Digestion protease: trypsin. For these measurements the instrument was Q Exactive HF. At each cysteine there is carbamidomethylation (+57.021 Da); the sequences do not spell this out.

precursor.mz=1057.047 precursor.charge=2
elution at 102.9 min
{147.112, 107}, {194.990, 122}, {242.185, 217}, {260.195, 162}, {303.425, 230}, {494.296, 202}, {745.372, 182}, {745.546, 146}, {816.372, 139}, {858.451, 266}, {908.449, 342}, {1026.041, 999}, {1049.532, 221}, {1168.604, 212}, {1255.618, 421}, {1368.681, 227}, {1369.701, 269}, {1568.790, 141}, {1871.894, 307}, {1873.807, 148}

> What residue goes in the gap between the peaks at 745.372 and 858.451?
Observed 113.079, residue mass 113.084, matched to leucine or isoleucine (L/I).

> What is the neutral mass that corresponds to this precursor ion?
It comes to 2112.079 Da, via (m/z − 1.00728) × 2.

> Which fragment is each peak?
147.112 is y1 +K, 260.195 is y2 +L, 494.296 is y4 +AY, 908.449 is y8, 1168.604 is y10 +LF, 1255.618 is y11 +S, 1568.790 is y14 +EAL, 1871.894 is y17 +STD, 242.185 is b2 +LK, 745.372 is b7, 858.451 is b8 +L

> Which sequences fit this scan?
LKSTDEALSLFGNQDAYLK
ID confidence: 99%

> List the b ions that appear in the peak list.
b2, b7 and b8.

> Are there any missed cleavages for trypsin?
Number missed: 1, directly after K2.

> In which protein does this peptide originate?
PhoH-like protein (BATR1942_10980, A0ABN3ZC73), residues 12 to 30.

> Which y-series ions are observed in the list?
y1, y2, y4, y8, y10, y11, y14 and y17.